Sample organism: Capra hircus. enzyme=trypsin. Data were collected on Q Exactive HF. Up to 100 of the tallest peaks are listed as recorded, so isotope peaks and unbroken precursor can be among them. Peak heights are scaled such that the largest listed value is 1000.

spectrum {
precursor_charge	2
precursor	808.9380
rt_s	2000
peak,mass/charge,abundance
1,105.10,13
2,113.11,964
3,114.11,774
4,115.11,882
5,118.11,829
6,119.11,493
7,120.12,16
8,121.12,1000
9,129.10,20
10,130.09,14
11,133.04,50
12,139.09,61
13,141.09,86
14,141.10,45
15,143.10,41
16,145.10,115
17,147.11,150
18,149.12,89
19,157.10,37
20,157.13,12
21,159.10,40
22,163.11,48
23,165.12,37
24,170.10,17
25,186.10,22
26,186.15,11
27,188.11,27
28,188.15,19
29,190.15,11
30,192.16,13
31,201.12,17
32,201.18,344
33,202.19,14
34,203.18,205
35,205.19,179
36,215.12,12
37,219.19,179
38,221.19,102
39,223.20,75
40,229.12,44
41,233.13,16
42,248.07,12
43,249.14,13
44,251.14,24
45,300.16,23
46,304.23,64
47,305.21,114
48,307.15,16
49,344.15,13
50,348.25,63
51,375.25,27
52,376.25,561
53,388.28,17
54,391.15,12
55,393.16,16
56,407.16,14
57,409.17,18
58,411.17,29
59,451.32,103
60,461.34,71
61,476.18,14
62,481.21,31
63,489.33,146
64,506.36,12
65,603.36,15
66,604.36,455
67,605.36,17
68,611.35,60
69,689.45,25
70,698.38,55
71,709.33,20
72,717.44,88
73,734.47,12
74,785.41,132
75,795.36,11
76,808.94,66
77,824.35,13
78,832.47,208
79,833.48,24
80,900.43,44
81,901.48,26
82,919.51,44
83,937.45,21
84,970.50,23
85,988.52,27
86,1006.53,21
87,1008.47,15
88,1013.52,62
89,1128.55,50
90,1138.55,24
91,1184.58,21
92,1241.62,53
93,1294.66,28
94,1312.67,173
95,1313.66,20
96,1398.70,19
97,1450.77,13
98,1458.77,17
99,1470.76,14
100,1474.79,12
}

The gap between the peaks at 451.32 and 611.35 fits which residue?
Delta = 160.03; match: cysteine (C) with carbamidomethylation (residue mass 160.03).

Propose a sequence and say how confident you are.
(itraq8)-ALDLDSSC(cam)K(itraq8) (99%)

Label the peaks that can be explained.
113.11: reporter; 114.11: reporter; 115.11: reporter; 118.11: reporter; 119.11: reporter; 120.12: reporter; 121.12: reporter; 133.04: C(cam) immonium; 201.12: internal-LD-CO; 229.12: internal-LD; 248.07: internal-SC(cam); 348.25: a1; 376.25: b1; 451.32: y1; 461.34: a2; 489.33: b2; 604.36: b3; 605.36: b3 13C; 611.35: y2; 689.45: a4; 698.38: y3; 717.44: b4; 785.41: y4; 808.94: p++; 832.47: b5; 833.48: b5 13C; 900.43: y5; 901.48: b6-H2O; 919.51: b6; 988.52: b7-H2O; 1006.53: b7; 1013.52: y6; 1128.55: y7; 1241.62: y8